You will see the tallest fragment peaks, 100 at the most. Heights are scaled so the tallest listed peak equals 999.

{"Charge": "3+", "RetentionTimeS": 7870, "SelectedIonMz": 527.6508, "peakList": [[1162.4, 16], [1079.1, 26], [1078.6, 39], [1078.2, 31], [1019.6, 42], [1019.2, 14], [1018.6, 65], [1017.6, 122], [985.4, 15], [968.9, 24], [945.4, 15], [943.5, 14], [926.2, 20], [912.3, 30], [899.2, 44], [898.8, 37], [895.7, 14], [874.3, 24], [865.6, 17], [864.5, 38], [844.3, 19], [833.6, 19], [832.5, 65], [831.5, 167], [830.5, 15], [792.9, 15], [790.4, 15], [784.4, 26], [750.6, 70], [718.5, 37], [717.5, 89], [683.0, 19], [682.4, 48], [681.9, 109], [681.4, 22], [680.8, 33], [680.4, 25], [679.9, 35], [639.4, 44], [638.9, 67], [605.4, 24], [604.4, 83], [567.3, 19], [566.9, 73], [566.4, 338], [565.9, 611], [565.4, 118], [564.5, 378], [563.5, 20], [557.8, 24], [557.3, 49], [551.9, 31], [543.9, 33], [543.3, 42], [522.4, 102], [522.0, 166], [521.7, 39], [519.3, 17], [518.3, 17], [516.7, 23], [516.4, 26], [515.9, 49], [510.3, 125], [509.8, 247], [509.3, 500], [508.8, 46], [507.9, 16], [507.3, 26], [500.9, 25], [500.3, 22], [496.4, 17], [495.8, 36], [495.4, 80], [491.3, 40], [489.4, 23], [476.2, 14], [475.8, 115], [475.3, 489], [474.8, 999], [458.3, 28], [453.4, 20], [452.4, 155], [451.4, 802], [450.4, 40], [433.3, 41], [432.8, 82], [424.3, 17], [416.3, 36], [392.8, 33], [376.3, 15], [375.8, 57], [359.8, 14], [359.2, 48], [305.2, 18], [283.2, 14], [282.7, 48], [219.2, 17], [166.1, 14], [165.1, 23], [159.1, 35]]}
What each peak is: imm. W 159.1 | y2++ 282.7 | b4++ 359.2 | y3++ 375.8 | b5++ 416.3 | y4++ 432.8 | y1 451.4 | y1 isotope 452.4 | y5++ 489.4 | b2 491.3 | b6++ 509.3 | prec-H2O+++ 522.0 | y2 564.5 | y2 isotope 565.4 | b7++ 565.9 | b3 604.4 | b3 isotope 605.4 | b4 717.5 | b4 isotope 718.5 | y3 750.6 | b5 831.5 | b5 isotope 832.5 | y4 864.5 | y4 isotope 865.6 | b6 1017.6 | b6 isotope 1018.6
ID: [+304.2054]-DALLNWLK[+304.2054]
P(correct): 90%
Modified residues: an iTRAQ 8-plex tag on the N-terminus and an iTRAQ 8-plex tag on K8
Formula: C60[13C]14H121N17[15N]2O18
Precursor mass error: -15.3 ppm
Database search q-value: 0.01
Residues the ladder does not order: D1-A2

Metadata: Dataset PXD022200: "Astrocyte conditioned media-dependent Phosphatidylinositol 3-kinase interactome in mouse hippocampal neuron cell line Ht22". Sample source (organism): Mus musculus. Experimental condition: strain: Ht22; material: cells; extract: PI3K p85 immunoprecipitate; mixed channels: astrocyte conditioned media x3, cell-free media x3, blocking-peptide negative control. Cleavage enzyme: trypsin. The mass spectrometer used was Orbitrap Fusion, with CID as the fragmentation method. Fragment masses are of low resolution, good to about 0.5 m/z.